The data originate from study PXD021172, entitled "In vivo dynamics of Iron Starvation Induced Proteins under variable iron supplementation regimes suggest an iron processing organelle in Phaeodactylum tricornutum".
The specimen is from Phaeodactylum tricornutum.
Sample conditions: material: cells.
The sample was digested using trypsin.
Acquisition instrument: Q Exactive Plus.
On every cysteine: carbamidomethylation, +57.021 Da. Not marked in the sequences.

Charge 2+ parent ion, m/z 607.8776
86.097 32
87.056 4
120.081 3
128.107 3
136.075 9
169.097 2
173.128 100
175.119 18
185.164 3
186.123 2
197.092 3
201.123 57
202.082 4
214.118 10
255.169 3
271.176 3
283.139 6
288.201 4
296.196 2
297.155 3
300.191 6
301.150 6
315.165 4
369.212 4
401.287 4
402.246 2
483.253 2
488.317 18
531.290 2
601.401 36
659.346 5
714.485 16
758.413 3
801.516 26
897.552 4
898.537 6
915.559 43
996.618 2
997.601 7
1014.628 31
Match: SIVNSIISLIR
Assignment confidence: near certain
Modifications: none
Calculated monoisotopic mass: 1213.7394 Da
Precursor mass error: +1.0 ppm
Intensity explained: 91%
Backbone bonds with an ion: 9 of 10
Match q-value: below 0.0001
Protein: Gamma-coat protein (PTTT1_LOCUS44945, A0A8J9T4H5)
Position in protein: 443-453
Neutral mass: 1213.741 Da
Residues whose order the peaks leave open: S1-I2
Peak labels: 175.119 (y1+), 288.201 (y2+), 401.287 (y3+), 488.317 (y4+), 601.401 (y5+), 714.485 (y6+), 801.516 (y7+), 915.559 (y8+), 1014.628 (y9+), 201.123 (b2+), 300.191 (b3+), 271.176 (y2-NH3+), 897.552 (y8-H2O+), 898.537 (y8-NH3+), 996.618 (y9-H2O+), 997.601 (y9-NH3+), 483.253 (b5-H2O+), 173.128 (a2+), 186.123 (int(VN-CO)), 202.082 (int(NS)), 214.118 (int(VN)), 283.139 (int(VNS-H2O)), 297.155 (int(NSI-H2O)), 301.150 (int(VNS)), 315.165 (int(NSI)), 86.097 (immonium L/I), 87.056 (immonium N)
Further peaks fit a co-eluting peptide: ISM(+15.99)LAVVGYLVQEAGVR, charge 3, m/z 607.67; its peaks: 402.246 (y4+), 531.290 (y5+), 659.346 (y6+), 758.413 (y7+)